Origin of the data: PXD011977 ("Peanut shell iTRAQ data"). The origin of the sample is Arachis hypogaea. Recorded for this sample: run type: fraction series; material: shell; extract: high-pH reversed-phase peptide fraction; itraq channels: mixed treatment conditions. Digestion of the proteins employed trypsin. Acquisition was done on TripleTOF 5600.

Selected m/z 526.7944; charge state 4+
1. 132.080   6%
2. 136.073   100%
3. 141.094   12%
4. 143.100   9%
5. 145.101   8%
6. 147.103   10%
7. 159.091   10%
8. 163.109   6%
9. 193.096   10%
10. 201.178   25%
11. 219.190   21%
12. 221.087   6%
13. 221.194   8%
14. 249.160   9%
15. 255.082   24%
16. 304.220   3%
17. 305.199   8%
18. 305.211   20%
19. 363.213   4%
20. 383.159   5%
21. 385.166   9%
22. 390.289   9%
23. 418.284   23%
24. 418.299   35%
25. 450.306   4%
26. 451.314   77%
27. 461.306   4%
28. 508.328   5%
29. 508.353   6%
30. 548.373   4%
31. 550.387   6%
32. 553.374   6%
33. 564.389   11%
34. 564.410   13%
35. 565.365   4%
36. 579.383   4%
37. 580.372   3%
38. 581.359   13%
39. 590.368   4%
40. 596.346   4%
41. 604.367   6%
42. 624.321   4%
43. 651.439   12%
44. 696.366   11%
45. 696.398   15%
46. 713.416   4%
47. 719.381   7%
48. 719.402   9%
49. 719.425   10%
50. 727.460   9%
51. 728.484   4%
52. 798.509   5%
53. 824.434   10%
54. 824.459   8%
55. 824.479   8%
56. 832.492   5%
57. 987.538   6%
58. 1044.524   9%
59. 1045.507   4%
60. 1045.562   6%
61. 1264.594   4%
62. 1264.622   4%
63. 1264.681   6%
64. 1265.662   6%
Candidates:
1. (+304.21)-LYDQYGYGIYIK(+304.21) (prob. 99%)
Mods: an iTRAQ 8-plex tag on the N-terminus and an iTRAQ 8-plex tag on K12
Elemental formula: C87[13C]14H150N20[15N]2O26
Bond coverage: 9 of 11
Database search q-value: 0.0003
Precursor neutral mass: 2103.148 Da
Fragment annotation: 136.073 [Y immonium] | 451.314 [y1] | 418.299 [b1] | 305.211 [intact tag] | 696.398 [b3] | 564.410 [y2] | 581.359 [b2] | 696.366 [y9-NH3++] | 824.434 [b4] | 1044.524 [b6] | 727.460 [y3] | 553.374 [a2] | 1264.622 [b8]